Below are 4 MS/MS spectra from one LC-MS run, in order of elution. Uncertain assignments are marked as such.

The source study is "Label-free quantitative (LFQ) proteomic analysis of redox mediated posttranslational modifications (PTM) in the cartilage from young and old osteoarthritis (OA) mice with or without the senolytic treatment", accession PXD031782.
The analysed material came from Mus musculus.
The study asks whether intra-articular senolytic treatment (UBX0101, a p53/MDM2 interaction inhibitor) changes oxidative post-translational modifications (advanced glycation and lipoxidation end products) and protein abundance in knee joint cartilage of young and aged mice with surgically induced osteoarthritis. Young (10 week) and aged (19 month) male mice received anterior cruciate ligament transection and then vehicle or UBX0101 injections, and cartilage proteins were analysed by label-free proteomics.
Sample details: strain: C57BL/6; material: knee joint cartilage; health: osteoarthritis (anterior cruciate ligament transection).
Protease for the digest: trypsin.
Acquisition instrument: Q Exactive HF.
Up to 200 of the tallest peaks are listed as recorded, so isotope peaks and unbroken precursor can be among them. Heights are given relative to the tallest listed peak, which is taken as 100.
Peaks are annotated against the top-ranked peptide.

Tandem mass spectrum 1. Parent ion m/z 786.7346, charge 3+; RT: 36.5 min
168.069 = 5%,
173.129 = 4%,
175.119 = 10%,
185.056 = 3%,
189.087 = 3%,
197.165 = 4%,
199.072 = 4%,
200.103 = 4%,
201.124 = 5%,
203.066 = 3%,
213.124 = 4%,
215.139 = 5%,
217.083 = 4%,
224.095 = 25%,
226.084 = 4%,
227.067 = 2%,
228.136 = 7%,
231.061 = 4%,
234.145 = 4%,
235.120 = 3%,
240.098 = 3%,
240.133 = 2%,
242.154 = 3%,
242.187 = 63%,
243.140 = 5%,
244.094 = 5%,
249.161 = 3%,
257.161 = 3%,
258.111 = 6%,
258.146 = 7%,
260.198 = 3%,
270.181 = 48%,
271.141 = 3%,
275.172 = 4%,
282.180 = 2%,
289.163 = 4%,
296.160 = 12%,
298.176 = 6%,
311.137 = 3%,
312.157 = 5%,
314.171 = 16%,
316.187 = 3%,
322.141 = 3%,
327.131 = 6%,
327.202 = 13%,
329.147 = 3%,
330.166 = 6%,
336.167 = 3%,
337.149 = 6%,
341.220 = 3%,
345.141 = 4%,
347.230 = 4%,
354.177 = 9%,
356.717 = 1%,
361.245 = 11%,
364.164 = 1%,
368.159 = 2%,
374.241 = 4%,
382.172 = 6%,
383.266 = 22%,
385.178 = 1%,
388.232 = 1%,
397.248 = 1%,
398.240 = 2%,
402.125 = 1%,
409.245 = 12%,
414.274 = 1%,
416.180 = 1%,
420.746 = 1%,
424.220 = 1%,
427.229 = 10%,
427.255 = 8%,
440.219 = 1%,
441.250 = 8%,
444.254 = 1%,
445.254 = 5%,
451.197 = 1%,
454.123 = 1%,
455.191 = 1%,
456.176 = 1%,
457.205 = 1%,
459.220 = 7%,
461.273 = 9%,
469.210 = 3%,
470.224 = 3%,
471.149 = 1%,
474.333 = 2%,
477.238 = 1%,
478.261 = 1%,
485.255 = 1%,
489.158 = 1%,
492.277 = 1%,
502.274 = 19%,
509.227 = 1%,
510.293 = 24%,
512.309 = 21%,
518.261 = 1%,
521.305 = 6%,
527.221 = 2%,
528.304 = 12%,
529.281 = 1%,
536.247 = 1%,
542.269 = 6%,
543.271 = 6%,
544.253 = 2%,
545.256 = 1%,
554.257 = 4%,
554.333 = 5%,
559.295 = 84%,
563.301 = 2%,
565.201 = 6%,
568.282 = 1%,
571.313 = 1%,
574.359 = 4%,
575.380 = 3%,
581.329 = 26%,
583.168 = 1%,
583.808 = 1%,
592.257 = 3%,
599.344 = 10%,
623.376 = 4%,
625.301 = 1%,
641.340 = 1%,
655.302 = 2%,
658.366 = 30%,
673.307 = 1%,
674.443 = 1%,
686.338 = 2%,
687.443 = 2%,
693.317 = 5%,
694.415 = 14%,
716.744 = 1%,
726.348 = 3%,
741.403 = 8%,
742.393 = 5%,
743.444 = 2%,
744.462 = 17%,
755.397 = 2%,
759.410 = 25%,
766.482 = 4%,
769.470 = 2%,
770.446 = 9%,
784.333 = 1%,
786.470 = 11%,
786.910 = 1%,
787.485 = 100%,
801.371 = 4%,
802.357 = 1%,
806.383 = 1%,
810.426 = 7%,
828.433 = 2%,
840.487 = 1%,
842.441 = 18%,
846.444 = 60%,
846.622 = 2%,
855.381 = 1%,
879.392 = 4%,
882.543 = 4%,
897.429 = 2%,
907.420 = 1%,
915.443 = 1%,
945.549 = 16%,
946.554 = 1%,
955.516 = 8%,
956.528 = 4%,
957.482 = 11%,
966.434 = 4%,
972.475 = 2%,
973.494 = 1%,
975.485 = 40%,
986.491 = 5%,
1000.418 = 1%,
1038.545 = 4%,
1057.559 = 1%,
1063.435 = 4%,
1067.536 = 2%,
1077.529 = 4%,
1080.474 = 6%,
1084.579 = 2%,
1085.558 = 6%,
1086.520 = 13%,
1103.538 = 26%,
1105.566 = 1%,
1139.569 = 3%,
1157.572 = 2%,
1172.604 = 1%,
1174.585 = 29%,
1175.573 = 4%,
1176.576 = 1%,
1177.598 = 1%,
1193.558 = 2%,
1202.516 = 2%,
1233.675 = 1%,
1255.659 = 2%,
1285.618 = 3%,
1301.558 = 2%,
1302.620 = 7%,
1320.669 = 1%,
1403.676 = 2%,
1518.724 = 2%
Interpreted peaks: y1 175.119, y2 289.163, y3 388.232, y4 445.254, y5 502.274, y6 559.295, y7 658.366, y8 759.410, y9 846.444, y10 975.485, y11 1103.538, y12 1174.585, y14 1403.676, y15 1518.724, b2 270.181, b3 383.266, b4 512.309, b5 599.344, b7 840.487, b8 955.516, b11 1255.659, y6-NH3 542.269, y7-NH3 641.340, y8-H2O 741.403, y8-NH3 742.393, y9-H2O 828.433, y10-H2O 957.482, y11-NH3 1086.520, y13-NH3 1285.618, y18-NH3++ 915.443, b5-H2O 581.329, b6-H2O 694.415, b9-H2O 1038.545, a2 242.187, internal-SL-CO 173.129, internal-ST 189.087, internal-ES-H2O 199.072, internal-QA 200.103, internal-SL 201.124, internal-ES 217.083, internal-QE-H2O 240.098, internal-TVG-H2O 240.133, internal-QD 244.094, internal-QE 258.111, internal-TVG 258.146, internal-GVN 271.141, internal-AQE-H2O 311.137, internal-LES-H2O 312.157, internal-QDT-H2O 327.131, internal-AQE 329.147, internal-LES 330.166, internal-QDT 345.141, internal-DTQA 416.180, internal-QAQE 457.205
Candidates, best first:
- [Carbamidomethyl]-IVLESLQDTQAQESTVGGGVNR - moderate

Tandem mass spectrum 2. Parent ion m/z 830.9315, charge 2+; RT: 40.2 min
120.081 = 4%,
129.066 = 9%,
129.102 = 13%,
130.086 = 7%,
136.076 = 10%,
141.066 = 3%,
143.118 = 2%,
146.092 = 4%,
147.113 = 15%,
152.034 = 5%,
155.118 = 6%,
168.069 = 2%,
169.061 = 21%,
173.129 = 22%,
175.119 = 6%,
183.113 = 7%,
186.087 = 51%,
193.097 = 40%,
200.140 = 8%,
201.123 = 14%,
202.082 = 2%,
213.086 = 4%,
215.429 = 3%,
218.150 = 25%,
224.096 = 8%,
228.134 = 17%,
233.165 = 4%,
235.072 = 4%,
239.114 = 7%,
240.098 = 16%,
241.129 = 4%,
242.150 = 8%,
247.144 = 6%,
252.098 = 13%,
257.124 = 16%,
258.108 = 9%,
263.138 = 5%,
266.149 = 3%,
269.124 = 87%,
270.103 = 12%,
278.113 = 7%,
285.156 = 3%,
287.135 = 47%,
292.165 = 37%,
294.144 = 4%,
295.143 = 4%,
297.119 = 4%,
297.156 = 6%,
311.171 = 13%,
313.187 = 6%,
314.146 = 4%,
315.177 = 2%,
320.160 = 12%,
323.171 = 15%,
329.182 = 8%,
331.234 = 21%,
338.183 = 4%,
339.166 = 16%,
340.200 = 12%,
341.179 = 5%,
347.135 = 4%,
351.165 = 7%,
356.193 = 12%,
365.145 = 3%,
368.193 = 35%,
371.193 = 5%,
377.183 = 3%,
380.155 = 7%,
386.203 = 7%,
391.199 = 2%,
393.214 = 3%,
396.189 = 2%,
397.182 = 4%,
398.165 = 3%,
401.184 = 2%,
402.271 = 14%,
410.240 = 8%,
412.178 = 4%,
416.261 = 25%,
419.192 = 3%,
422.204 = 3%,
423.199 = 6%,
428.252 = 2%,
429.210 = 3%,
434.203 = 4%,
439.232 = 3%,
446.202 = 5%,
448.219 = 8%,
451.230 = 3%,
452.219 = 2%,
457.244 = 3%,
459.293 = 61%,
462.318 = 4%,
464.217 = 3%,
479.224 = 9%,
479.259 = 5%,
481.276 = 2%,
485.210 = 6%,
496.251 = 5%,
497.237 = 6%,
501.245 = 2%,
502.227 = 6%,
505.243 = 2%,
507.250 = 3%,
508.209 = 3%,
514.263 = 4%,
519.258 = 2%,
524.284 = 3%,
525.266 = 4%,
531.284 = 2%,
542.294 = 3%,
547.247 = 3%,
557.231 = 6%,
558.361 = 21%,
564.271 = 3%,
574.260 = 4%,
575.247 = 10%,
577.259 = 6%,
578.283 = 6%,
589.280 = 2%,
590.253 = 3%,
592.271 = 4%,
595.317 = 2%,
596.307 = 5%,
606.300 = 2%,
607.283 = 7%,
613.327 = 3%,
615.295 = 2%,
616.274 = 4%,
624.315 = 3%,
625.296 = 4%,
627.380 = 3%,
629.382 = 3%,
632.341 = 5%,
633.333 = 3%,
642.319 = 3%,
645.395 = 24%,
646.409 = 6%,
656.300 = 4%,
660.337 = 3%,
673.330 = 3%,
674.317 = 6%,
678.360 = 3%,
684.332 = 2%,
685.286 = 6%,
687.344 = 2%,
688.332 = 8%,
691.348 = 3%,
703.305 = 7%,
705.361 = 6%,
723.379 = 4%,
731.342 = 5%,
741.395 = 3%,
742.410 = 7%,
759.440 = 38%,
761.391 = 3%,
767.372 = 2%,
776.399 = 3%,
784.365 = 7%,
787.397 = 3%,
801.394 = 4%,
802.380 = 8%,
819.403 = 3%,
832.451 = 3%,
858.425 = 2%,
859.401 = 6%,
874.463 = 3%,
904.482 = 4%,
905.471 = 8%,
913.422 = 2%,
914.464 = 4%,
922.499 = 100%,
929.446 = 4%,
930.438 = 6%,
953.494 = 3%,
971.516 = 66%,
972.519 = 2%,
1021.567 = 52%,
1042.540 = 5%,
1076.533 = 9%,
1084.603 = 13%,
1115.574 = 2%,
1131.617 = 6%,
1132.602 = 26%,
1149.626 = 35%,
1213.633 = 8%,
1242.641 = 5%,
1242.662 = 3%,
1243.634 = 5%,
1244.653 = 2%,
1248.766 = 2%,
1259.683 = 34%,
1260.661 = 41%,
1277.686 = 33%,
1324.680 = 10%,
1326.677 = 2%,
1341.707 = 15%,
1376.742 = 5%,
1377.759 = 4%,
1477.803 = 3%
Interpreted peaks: y1 175.119, y4 416.261, y5 531.284, y6 632.341, y8 874.463, y9 971.516, y10 1084.603, y11 1213.633, y12 1341.707, b2 320.160, b3 448.219, b4 577.259, b6 787.397, y5-NH3 514.263, y9-H2O 953.494, y12-NH3 1324.680, a1 193.097, a2 292.165, imm Y 136.076, y9 13C 972.519
Candidates, best first:
- [Carbamidomethyl]-YVQELPLETDGALR - moderate

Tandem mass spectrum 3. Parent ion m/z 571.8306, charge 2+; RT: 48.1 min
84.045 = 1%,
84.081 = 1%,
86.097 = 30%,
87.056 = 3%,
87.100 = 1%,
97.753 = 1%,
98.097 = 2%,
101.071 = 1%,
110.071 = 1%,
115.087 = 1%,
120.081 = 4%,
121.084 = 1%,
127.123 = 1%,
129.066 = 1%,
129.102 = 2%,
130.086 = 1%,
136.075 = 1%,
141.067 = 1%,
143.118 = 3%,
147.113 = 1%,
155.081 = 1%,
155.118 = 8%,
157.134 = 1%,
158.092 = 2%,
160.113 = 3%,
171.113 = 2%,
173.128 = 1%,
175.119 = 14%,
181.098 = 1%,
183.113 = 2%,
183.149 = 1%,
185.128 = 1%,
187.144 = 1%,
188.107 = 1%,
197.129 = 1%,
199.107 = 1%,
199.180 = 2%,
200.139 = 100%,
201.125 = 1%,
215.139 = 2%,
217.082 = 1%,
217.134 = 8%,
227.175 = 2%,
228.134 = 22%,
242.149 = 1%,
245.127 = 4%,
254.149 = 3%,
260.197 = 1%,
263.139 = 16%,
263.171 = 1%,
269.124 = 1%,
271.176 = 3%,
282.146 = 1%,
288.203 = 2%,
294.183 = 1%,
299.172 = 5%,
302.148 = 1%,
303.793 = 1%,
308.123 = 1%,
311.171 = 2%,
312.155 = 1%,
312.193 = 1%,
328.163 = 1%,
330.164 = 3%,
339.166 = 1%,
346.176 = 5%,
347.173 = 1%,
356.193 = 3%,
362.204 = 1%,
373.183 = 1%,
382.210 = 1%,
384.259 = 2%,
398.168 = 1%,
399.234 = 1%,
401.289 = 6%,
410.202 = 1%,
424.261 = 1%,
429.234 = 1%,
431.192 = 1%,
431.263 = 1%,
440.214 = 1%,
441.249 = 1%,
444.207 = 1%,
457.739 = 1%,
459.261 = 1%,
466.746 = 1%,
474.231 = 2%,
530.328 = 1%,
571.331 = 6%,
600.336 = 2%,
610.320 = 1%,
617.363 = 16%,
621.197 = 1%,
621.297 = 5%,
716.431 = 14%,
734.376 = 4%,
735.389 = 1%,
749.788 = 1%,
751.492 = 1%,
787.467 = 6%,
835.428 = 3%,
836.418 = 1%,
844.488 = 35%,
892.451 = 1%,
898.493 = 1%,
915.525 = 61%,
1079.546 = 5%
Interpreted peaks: y1 175.119, y2 288.203, y3 401.289, y4 530.328, y5 617.363, y6 716.431, y7 787.467, y8 844.488, y9 915.525, b2 228.134, b3 299.172, b4 356.193, y1-NH3 158.092, y3-NH3 384.259, y5-NH3 600.336, y9-NH3 898.493, a1 87.056, a2 200.139, a3 271.176, internal-AG-CO 101.071, internal-AG 129.066, internal-AV-CO 143.118, internal-LA-CO 157.134, internal-AV 171.113, internal-LA 185.128, internal-LL-CO 199.180, internal-SE 217.082, internal-LL 227.175, internal-LAG 242.149, internal-SEL-H2O 312.155, internal-SEL 330.164, internal-VSEL 429.234, imm E-H2O 84.045, imm L/I 86.097, imm L/I 13C 87.100
Candidates, best first:
- [Carbamidomethyl]-GLAGAVSELLR - moderate

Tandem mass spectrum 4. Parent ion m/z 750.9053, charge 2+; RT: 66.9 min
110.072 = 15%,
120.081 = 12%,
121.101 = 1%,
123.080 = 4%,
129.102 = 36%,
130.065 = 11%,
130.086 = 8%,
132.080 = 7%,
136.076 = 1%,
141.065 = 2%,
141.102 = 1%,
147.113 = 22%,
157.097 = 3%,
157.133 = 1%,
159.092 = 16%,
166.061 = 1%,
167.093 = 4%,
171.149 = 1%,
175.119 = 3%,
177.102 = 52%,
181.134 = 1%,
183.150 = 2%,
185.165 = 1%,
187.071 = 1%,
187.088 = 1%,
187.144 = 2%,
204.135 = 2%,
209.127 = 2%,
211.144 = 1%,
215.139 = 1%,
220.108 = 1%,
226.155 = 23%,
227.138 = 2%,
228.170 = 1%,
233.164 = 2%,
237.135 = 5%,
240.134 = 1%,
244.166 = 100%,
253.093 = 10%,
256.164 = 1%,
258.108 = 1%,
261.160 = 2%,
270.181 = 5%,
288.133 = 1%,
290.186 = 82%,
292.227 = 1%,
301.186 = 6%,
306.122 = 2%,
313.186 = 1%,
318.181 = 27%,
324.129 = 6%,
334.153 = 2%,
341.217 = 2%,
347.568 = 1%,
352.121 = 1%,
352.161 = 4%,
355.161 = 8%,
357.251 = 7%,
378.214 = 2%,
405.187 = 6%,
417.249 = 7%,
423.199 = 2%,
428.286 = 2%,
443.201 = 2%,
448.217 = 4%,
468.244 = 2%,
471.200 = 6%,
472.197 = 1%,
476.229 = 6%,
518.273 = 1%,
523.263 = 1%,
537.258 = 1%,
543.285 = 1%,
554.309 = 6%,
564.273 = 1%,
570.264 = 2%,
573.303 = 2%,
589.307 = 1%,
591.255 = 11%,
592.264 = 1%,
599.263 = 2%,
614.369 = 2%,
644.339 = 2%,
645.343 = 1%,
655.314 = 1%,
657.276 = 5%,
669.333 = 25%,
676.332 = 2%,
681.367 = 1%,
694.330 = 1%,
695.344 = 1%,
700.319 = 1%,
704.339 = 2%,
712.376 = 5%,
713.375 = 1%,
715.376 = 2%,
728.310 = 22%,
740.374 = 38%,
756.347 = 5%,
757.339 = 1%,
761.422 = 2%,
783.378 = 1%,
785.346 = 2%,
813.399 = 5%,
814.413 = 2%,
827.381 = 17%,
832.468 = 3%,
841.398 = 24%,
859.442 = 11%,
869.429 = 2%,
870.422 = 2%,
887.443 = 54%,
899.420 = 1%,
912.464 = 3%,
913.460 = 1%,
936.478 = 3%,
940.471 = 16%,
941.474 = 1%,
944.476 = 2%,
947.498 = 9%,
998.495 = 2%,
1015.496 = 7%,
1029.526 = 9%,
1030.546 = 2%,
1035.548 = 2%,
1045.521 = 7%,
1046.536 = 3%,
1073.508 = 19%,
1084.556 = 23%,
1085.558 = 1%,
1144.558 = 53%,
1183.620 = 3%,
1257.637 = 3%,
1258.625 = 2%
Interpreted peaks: y1 147.113, y2 244.166, y3 357.251, y4 428.286, y5 614.369, y6 761.422, y7 832.468, y8 947.498, y9 1084.556, y10 1183.620, b2 318.181, b3 417.249, b4 554.309, b5 669.333, b6 740.374, b7 887.443, b8 1073.508, b8++ 537.258, b9 1144.558, b10 1257.637, y1-H2O 129.102, y1-NH3 130.086, y2-H2O 226.155, y2-NH3 227.138, b7-H2O 869.429, a1 177.102, a2 290.186, a6 712.376, a7 859.442, a8 1045.521, internal-LP-CO 183.150, internal-DA 187.071, internal-LP 211.144, internal-VH 237.135, internal-HD 253.093, internal-HDA 324.129, internal-FW 334.153, internal-VHD 352.161, internal-VHDA 423.199, internal-HDAF 471.200, internal-AFWA 476.229, internal-FWAL 518.273, imm H 110.072, imm F 120.081, imm W 159.092, a6 13C 713.375, y9 13C 1085.558
Candidates, best first:
- [Carbamidomethyl]-FLVHDAFWALPK - moderate